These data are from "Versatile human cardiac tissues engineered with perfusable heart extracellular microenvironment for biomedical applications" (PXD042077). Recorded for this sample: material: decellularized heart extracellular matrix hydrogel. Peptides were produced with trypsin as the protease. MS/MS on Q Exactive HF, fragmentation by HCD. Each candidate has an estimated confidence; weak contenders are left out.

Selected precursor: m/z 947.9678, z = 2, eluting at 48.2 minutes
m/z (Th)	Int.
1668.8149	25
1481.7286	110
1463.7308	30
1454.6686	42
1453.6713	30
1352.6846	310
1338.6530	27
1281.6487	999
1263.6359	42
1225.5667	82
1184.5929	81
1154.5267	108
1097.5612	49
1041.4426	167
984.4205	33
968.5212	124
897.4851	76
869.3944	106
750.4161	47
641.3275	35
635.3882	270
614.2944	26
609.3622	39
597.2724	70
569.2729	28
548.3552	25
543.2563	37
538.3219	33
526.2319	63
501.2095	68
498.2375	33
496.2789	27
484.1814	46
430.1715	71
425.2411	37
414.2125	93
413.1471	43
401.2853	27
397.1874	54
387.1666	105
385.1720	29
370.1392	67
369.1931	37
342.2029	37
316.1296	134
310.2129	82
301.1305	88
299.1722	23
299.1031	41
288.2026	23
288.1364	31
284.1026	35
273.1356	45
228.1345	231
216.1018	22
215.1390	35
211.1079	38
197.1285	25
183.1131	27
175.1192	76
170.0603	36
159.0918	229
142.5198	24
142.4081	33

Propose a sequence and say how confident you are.
LNWEAPSEAFDSFLLR (99%)

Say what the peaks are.
175.1192 = y1, 288.2026 = y2, 401.2853 = y3, 548.3552 = y4, 635.3882 = y5, 750.4161 = y6, 897.4851 = y7, 968.5212 = y8, 1097.5612 = y9, 1184.5929 = y10, 1281.6487 = y11, 641.3275 = y11(2+), 1352.6846 = y12, 1481.7286 = y13, 228.1345 = b2, 414.2125 = b3, 543.2563 = b4, 614.2944 = b5, 1263.6359 = y11-18, 211.1079 = b2-17, 397.1874 = b3-17, 526.2319 = b4-17, 597.2724 = b5-17, 273.1356 = internal NW-28, 288.1364 = internal WE-28, 301.1305 = internal NW, 316.1296 = internal WE, 385.1720 = internal EAPS, 387.1666 = internal WEA, 430.1715 = internal NWE, 501.2095 = internal NWEA, 159.0918 = imm(W)
Another precursor seems to contribute: LTILDLALGDSGQYVC[Carbamidomethyl]R, charge 2, m/z 947.49; its peaks: 215.1390 = b2, 869.3944 = y7, 984.4205 = y8, 1041.4426 = y9, 1154.5267 = y10, 1225.5667 = y11, 1338.6530 = y12, 1453.6713 = y13